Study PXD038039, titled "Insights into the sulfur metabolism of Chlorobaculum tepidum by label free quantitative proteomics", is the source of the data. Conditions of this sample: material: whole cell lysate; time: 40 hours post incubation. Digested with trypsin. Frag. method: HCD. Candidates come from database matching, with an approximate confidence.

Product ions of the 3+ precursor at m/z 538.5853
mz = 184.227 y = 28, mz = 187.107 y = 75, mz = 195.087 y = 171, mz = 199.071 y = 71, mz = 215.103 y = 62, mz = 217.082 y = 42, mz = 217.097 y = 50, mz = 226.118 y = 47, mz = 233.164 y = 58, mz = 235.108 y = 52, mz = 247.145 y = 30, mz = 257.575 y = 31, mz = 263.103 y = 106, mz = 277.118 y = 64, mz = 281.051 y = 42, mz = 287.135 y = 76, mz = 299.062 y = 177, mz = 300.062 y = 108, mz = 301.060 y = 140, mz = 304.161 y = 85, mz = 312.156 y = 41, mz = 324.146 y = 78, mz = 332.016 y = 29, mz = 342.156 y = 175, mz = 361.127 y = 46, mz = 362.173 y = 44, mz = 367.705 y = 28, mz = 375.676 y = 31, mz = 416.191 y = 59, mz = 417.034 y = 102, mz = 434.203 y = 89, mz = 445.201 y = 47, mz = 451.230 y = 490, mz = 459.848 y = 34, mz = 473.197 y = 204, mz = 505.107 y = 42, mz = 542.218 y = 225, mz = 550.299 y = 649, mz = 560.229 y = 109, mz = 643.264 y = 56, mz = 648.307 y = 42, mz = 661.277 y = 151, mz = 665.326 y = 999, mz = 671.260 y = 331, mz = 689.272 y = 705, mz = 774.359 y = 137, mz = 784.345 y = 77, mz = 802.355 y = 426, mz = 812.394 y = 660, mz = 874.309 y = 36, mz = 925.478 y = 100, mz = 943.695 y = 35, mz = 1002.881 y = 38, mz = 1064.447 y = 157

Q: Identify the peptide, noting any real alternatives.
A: HGFMSELFDVFER
Match probability: 99%

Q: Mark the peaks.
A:
187.107 int. DV-CO
195.087 b2
199.071 int. SE-H2O
215.103 int. DV
217.082 int. SE
226.118 y3++
235.108 int. FD-CO
247.145 int. VF
263.103 int. FD
277.118 int. FE
287.135 y2-NH3
304.161 y2
324.146 b3-H2O
342.156 b3
362.173 int. FDV
434.203 y3-NH3
445.201 a4
451.230 y3
473.197 b4
542.218 b5-H2O
550.299 y4
560.229 b5
661.277 a6
665.326 y5
671.260 b6-H2O
689.272 b6
774.359 a7
784.345 b7-H2O
802.355 b7
812.394 y6
925.478 y7
1064.447 b9

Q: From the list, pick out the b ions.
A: b2, b3, b4, b5, b6, b7 and b9.

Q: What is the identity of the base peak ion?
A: That peak, m/z 665.326, is y5: the last 5 residues (DVFER), charge 1+.

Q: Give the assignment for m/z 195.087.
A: m/z 195.087 corresponds to b2, i.e. the first 2 residues (HG), charge 1+.